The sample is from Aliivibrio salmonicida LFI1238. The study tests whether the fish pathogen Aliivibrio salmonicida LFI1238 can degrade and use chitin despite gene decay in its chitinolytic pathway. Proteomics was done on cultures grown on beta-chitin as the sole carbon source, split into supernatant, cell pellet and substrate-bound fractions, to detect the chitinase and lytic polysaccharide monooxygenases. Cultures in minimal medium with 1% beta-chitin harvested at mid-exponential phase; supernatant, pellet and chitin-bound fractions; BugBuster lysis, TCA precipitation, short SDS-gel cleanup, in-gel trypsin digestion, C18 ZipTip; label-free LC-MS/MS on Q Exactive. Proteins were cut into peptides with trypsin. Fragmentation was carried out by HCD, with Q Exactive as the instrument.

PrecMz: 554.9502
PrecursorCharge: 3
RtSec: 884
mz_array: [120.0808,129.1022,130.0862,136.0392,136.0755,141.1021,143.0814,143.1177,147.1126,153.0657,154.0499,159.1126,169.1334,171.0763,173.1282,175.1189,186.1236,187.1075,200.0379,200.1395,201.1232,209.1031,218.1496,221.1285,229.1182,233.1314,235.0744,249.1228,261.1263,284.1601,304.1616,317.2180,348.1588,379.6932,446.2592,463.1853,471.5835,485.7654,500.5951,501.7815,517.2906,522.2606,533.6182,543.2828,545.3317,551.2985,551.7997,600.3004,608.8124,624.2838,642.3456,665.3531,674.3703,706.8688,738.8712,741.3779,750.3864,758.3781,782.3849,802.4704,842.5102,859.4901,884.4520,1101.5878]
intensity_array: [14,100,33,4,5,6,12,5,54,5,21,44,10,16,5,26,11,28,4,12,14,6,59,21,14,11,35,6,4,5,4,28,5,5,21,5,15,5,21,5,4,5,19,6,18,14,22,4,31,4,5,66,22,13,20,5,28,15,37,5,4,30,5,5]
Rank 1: VSM[+15.9949]LDNQGKEVEVAK (prob. 99%)
Mods: oxidation on M3; Elemental formula: C69H119N19O26S; Mass error: -0.4 ppm; Share of listed intensity explained: 73%; Backbone bonds with an ion: 13 of 14; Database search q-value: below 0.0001; Protein match: 2,3,4,5-tetrahydropyridine-2,6-dicarboxylate N-succinyltransferase (dapD, B6EGE4); Location: 296-310; Neutral mass: 1661.829 Da
Peaks accounted for:
y1 +K: 147.11
y2 +A: 218.15
y3 +V: 317.22
y3^2+: 159.11
y4 +E: 446.26
y5 +V: 545.33
y6 +E: 674.37
y7 +K: 802.47
y8 +G: 859.49
y10 +NQ: 1101.59
y10^2+: 551.30
y11^2+ +D: 608.81
y12^2+ +L: 665.35
y13^2+ +M[+15.9949]: 738.87
y14^2+ +S: 782.38
b2 +VS: 187.11
y1-H2O: 129.10
y1-NH3: 130.09
y2-H2O: 200.14
y2-NH3: 201.12
y9-NH3^2+: 485.77
y13-CH4SO^2+: 706.87
y14-CH4SO^2+: 750.39
precursor-CH4SO^3+: 533.62
int GK: 186.12
int LD: 229.12
int M[+15.9949]L-CO: 233.13
int SM[+15.9949]: 235.07
int M[+15.9949]L: 261.13
int SM[+15.9949]L: 348.16
int SM[+15.9949]LD: 463.19